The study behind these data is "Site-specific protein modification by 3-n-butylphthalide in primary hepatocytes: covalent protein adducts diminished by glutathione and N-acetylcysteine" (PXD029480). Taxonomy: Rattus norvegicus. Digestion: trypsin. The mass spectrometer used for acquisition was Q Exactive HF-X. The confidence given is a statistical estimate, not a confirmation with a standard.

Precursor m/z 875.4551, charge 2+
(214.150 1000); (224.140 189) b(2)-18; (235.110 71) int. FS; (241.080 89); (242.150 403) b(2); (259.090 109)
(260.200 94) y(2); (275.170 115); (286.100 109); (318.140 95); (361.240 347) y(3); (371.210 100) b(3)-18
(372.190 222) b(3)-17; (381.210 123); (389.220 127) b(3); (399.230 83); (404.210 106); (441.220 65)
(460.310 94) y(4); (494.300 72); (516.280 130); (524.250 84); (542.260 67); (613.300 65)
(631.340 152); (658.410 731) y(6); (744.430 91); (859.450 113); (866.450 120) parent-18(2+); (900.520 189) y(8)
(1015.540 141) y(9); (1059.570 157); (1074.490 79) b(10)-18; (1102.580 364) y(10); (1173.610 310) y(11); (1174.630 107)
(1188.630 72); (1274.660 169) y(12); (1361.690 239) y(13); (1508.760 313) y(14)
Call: QIFSTASDNQPTVTIK (confidence 99%)
Modified residues: none
Formula: C76H124N20O27
Calculated monoisotopic mass: 1748.8945 Da
Precursor mass error: +0.7 ppm
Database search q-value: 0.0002
Protein match: Endoplasmic reticulum chaperone BiP (Hspa5, P06761)
Position in protein: 449-464
Species: Rattus norvegicus
Observed mass: 1748.896 Da
Cleavage: one end was not made by the enzyme
Order not shown by the fragments: Q1-I2, N9-Q10, P11-T12, I15-K16